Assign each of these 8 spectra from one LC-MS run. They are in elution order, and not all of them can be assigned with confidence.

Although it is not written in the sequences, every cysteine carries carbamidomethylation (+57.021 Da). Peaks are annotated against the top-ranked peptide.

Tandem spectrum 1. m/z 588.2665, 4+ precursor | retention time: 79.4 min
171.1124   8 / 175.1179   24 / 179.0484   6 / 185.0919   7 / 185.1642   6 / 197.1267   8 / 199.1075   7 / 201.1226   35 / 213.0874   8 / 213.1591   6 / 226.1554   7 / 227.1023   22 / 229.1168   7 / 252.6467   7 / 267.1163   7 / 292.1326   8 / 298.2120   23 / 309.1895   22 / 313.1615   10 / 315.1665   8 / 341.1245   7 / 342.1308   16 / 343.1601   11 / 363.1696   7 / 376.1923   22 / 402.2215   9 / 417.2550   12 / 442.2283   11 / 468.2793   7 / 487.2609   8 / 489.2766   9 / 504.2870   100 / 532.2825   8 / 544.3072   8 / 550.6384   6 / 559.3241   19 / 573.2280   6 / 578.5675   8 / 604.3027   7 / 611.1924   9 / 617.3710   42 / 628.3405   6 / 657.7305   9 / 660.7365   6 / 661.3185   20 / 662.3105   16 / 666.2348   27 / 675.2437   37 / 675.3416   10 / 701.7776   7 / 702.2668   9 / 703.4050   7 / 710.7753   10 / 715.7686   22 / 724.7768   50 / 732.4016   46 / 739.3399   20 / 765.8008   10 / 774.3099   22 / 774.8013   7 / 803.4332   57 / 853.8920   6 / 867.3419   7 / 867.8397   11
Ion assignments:
y(3) 417.2550
y(4) 504.2870
y(4) 2+ 252.6467
y(5) 617.3710
y(5) 2+ 309.1895
y(6) 732.4016
y(7) 803.4332
y(7) 2+ 402.2215
b(2) 226.1554
b(4) 468.2793
b(12) 2+ 675.2437
b(13) 2+ 724.7768
b(14) 2+ 774.3099
b(16) 2+ 867.3419
y(4)-NH3 487.2609
b(12)-H2O 2+ 666.2348
b(13)-H2O 2+ 715.7686
b(14)-NH3 2+ 765.8008
int(VA) 171.1124
int(PE-CO) 199.1075
int(IS) 201.1226
int(PE) 227.1023
int(DI) 229.1168
int(ISN) 315.1665
b(16) 2+ iso1 867.8397
Interpretation: KPELPDGDNDDDVVADISNRK, carrying a calcium ion in place of two protons (+37.947 Da) at an undetermined site, low, 40%

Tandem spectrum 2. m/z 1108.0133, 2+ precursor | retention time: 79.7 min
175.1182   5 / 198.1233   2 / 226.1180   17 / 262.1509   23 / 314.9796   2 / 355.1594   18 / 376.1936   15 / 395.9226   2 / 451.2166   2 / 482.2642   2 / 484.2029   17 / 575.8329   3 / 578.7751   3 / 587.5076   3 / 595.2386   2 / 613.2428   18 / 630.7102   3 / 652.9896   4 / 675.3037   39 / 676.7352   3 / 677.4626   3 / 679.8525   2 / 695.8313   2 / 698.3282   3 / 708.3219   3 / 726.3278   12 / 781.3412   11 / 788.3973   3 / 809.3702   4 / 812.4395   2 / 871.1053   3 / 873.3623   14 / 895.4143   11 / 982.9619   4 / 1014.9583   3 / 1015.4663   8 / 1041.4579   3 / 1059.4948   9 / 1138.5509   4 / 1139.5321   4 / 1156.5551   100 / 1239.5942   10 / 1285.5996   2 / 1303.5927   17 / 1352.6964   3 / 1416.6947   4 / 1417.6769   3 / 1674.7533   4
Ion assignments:
y(1) 175.1182
y(2) 262.1509
y(3) 376.1936
y(6) 675.3037
y(7) 788.3973
y(10) 1059.4948
y(11) 1156.5551
y(11) 2+ 578.7751
y(12) 1303.5927
y(13) 1416.6947
y(15) 1674.7533
y(18) 2+ 1014.9583
y(11)-H2O 1138.5509
y(11)-NH3 1139.5321
y(12)-CH4SO 1239.5942
y(12)-H2O 1285.5996
y(18)-CH4SO 2+ 982.9619
b(7)-H2O 781.3412
b(8)-NH3 895.4143
b(9)-H2O 1041.4579
int(PQ-CO) 198.1233
int(PQ) 226.1180
int(PQE) 355.1594
int(PQEE) 484.2029
int(PQEEE) 613.2428
int(PQEEEI) 726.3278
Interpretation: SVPQEEEIM[Oxidation]PPSSLPSN[Deamidated]NSR, high, 85%; else SVPQEEEIM[Oxidation]PPSSLPSNN[Deamidated]SR, very low, 15%

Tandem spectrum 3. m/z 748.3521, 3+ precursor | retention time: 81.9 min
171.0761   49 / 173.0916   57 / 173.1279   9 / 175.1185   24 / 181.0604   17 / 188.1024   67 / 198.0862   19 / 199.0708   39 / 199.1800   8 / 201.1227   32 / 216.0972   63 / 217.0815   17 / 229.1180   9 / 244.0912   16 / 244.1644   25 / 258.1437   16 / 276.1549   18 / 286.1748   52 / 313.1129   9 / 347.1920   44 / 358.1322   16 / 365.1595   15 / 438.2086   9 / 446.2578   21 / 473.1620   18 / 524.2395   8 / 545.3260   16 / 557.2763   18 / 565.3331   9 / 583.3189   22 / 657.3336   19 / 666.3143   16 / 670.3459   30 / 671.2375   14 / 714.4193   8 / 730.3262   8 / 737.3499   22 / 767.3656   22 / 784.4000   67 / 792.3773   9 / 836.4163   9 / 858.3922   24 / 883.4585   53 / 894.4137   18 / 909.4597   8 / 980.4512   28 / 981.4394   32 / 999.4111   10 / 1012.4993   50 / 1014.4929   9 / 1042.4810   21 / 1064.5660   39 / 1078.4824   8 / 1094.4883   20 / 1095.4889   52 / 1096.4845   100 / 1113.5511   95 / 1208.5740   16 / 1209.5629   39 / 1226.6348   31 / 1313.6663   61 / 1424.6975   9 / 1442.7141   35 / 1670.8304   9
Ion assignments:
y(2) 276.1549
y(3) 347.1920
y(4) 446.2578
y(5) 583.3189
y(6) 670.3459
y(7) 784.4000
y(8) 883.4585
y(9) 1012.4993
y(10) 1113.5511
y(10) 2+ 557.2763
y(11) 1226.6348
y(12) 1313.6663
y(12) 2+ 657.3336
y(13) 1442.7141
y(15) 1670.8304
y(19) 2+ 1014.4929
b(2) 216.0972
y(2)-H2O 258.1437
y(7)-NH3 767.3656
y(13)-H2O 1424.6975
b(2)-H2O 198.0862
b(2)-NH3 199.0708
b(3)-H2O 313.1129
b(7)-NH3 671.2375
b(10)-H2O 999.4111
a(2) 188.1024
int(SL-CO) 173.1279
int(SL) 201.1227
int(TN[Deamidated]) 217.0815
int(DL) 229.1180
int(QD) 244.0912
int(N[Deamidated]GGQ) 358.1322
int(VNSH) 438.2086
Interpretation: NTN[Deamidated]GGQDLESLTEVNSHVAEK, high, 90%

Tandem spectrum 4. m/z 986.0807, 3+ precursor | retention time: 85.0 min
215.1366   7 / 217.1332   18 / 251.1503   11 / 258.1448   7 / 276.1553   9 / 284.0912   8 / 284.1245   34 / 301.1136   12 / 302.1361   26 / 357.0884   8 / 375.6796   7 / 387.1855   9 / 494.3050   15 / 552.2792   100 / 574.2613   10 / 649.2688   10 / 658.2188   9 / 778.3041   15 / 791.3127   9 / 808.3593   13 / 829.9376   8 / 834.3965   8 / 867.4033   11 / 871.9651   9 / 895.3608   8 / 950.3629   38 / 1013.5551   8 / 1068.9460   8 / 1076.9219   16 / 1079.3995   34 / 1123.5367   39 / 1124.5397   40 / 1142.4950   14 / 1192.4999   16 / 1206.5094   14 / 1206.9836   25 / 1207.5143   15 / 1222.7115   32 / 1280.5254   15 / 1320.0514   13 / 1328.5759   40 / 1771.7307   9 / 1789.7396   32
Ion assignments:
y(2) 276.1553
y(5) 649.2688
y(6) 778.3041
y(8) 950.3629
y(9) 1079.3995
y(10) 1192.4999
y(15) 1789.7396
y(15) 2+ 895.3608
y(20) 2+ 1206.5094
y(22) 2+ 1328.5759
b(3) 301.1136
y(2)-H2O 258.1448
y(3)-H2O 387.1855
y(15)-H2O 1771.7307
y(18)-NH3 2+ 1076.9219
y(22)-NH3 2+ 1320.0514
b(3)-NH3 284.0912
Interpretation: GENPFEIQDHPQ[Deamidated]DQQIEGDEEDEEK, very low, 35%; else GENPFEIQDHPQDQ[Deamidated]QIEGDEEDEEK, very low, 25%; else GENPFEIQDHPQDQQ[Deamidated]IEGDEEDEEK, very low, 25%

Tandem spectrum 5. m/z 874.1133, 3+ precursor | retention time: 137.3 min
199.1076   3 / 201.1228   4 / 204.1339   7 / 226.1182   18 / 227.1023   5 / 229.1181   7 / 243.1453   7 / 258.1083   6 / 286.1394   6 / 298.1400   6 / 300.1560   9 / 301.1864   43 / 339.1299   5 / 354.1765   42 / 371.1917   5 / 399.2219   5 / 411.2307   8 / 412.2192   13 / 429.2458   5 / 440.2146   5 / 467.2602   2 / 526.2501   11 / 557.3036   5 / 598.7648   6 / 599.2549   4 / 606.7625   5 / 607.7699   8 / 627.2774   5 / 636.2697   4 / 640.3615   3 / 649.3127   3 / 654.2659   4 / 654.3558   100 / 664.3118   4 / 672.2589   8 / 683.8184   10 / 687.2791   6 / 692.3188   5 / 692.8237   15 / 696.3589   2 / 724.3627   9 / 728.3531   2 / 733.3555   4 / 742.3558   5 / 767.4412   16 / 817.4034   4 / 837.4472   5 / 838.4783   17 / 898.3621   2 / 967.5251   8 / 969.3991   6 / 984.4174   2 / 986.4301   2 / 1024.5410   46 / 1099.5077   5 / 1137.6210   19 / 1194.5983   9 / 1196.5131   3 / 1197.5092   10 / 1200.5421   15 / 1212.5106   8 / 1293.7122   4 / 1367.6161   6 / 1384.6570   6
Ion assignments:
y(2) 204.1339
y(3) 301.1864
y(4) 429.2458
y(5) 557.3036
y(6) 654.3558
y(7) 767.4412
y(8) 838.4783
y(9) 967.5251
y(10) 1024.5410
y(11) 1137.6210
y(13) 1293.7122
b(9) 986.4301
b(10) 1099.5077
b(11) 2+ 607.7699
b(12) 2+ 664.3118
b(13) 2+ 692.8237
b(14) 2+ 742.3558
y(4)-NH3 412.2192
y(8)-NH3 2+ 411.2307
b(6)-NH3 672.2589
b(8)-NH3 898.3621
b(9)-NH3 969.3991
b(11)-H2O 1196.5131
b(11)-NH3 1197.5092
b(11)-H2O 2+ 598.7648
b(11)-NH3 2+ 599.2549
b(13)-NH3 1367.6161
b(13)-H2O 2+ 683.8184
b(14)-H2O 2+ 733.3555
int(EP-CO) 199.1076
int(LD-CO) 201.1228
int(PQ) 226.1182
int(EP) 227.1023
int(LD) 229.1181
int(GEA) 258.1083
int(DLG) 286.1394
int(PEA) 298.1400
int(ALD) 300.1560
int(PQQ) 354.1765
int(LGEA) 371.1917
int(LDLG) 399.2219
int(LPQQ) 467.2602
int(PEALD) 526.2501
Interpretation: QN[Deamidated]GMKEPEALDLGVLGEALPQQPGK, very high, 99%

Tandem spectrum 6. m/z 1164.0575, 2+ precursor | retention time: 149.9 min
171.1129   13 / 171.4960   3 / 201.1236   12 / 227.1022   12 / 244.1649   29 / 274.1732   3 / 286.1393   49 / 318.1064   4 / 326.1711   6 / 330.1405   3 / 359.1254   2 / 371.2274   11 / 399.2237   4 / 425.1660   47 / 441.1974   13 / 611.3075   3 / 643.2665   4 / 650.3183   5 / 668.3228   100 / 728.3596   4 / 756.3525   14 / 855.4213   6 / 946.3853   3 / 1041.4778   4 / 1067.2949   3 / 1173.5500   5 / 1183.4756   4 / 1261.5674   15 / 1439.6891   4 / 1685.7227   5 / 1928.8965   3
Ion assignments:
y(2) 244.1649
y(6) 668.3228
y(10) 1173.5500
y(16) 1928.8965
b(2) 171.1129
b(3) 286.1393
b(4) 399.2237
b(9) 1041.4778
y(6)-H2O 650.3183
a(4) 371.2274
int(PE) 227.1022
int(DW[Oxidation]) 318.1064
int(DIP) 326.1711
int(DPPD) 425.1660
int(PEVD) 441.1974
int(PEVDW[Oxidation]I) 756.3525
Interpretation: GLDIPEVDW[Oxidation]IVQYDPPDDPK, very low, 35%; else GLDIP[Oxidation]EVDWIVQYDPPDDPK, very low, 5%

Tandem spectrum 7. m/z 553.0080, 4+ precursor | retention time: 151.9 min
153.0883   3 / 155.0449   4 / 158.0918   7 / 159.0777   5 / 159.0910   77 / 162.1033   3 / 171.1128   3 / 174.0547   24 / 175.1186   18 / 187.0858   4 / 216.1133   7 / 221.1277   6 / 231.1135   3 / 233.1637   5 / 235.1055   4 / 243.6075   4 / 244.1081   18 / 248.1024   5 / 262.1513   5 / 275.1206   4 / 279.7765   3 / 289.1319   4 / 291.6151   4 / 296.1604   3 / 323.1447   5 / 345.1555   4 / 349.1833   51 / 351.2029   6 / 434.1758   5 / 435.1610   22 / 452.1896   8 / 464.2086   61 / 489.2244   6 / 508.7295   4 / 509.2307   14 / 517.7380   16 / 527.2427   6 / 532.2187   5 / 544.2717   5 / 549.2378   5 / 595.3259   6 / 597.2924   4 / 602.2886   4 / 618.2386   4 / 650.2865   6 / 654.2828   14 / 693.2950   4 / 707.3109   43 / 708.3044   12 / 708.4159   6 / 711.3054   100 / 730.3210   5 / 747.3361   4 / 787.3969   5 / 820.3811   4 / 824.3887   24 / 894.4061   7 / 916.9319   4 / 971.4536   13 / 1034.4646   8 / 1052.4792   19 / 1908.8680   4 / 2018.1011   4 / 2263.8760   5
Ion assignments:
y(1) 175.1186
y(2) 262.1513
y(3) 349.1833
y(4) 464.2086
y(5) 654.2828
y(6) 711.3054
y(7) 824.3887
y(8) 971.4536
b(3) 323.1447
b(4) 452.1896
b(5) 549.2378
b(5) 2+ 275.1206
b(7) 747.3361
b(8) 894.4061
b(10) 1052.4792
y(6)-H2O 693.2950
b(4)-H2O 434.1758
b(4)-NH3 435.1610
b(5)-NH3 532.2187
b(7)-NH3 730.3210
b(9)-H2O 2+ 489.2244
b(10)-H2O 1034.4646
b(10)-H2O 2+ 517.7380
a(2) 158.0918
int(TG) 159.0777
int(LG) 171.1128
int(GW-CO) 216.1133
int(GW) 244.1081
int(GW[Trp->Kynurenin]) 248.1024
int(PPT) 296.1604
int(TGW) 345.1555
int(PPTFT) 544.2717
Imm-W 159.0910
Interpretation: QGHEPPTFTGWFLGW[Trp->Kynurenin]DSSR, high, 90%

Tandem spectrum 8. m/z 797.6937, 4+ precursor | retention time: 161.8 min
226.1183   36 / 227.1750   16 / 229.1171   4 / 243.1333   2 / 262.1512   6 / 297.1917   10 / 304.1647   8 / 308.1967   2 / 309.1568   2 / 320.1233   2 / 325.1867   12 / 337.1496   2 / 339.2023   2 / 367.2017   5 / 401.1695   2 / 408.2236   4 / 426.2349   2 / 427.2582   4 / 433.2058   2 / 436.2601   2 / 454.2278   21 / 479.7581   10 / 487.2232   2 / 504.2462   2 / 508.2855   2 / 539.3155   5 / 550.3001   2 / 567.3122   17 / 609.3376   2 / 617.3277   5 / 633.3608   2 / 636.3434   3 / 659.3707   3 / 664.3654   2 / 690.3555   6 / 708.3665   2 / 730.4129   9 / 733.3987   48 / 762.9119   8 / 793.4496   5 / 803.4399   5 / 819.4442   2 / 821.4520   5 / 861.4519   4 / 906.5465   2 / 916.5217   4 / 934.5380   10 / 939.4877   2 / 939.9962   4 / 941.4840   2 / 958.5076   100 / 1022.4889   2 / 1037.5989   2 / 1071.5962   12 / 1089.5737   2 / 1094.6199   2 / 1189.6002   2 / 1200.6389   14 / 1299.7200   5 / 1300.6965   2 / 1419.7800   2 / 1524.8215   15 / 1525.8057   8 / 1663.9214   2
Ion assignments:
y(2) 262.1512
y(4) 508.2855
y(5) 636.3434
y(6) 733.3987
y(6) 2+ 367.2017
y(7) 861.4519
y(8) 958.5076
y(8) 2+ 479.7581
y(9) 1071.5962
y(10) 1200.6389
y(11) 1299.7200
y(14) 1524.8215
y(14) 2+ 762.9119
y(15) 2+ 819.4442
b(2) 227.1750
b(5) 659.3707
b(6) 730.4129
b(9) 1037.5989
b(10) 1094.6199
b(17) 1663.9214
y(8)-NH3 941.4840
b(15)-H2O 1419.7800
int(PQ) 226.1183
int(VE) 229.1171
int(EL) 243.1333
int(LW[Trp->Kynurenin]) 304.1647
int(PPL) 308.1967
int(W[Trp->Kynurenin]E) 320.1233
int(PGAV) 325.1867
int(LPQ) 339.2023
int(LW[Trp->Kynurenin]E) 433.2058
int(PGAVE) 454.2278
int(LW[Trp->Kynurenin]EA) 504.2462
int(PGAVEL) 567.3122
Interpretation: LILW[Trp->Kynurenin]EAPPLGAGGGTLLPGAVELPQPQFVSR, high, 85%

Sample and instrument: The specimen is from Mus musculus. The sample: strain: Pkd1 flox/flox; Pax8rtTA; TetOCre; material: primary kidney cell culture; extract: anti-Anks3 immunoprecipitate, 75 kDa gel band. Cleavage enzyme: trypsin. For these measurements the instrument was Q Exactive Plus.